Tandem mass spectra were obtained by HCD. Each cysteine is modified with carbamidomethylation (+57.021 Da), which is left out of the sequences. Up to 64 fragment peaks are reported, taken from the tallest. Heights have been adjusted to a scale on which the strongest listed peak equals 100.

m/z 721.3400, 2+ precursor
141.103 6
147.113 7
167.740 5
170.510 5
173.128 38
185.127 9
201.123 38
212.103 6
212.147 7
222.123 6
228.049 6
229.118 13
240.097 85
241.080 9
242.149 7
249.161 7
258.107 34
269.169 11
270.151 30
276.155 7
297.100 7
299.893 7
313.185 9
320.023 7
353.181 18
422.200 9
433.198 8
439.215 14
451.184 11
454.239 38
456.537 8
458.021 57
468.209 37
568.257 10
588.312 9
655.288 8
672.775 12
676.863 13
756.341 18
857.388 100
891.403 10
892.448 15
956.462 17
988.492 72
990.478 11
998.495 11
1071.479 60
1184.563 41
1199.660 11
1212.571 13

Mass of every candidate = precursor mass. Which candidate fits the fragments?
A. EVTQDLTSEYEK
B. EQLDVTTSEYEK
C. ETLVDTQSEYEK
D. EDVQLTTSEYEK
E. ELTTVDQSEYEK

The answer is EQLDVTTSEYEK, option B.

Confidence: very high, 99%
Fragment ions:
147.113: y1
173.128: int VT-28
201.123: int VT
229.118: int LD
240.097: b2-18
241.080: b2-17
242.149: int QL
258.107: b2
276.155: y2
353.181: b3-18
422.200: y3-17
439.215: y3
468.209: b4-18
568.257: y4
655.288: y5
756.341: y6
857.388: y7
956.462: y8
1071.479: y9
1184.563: y10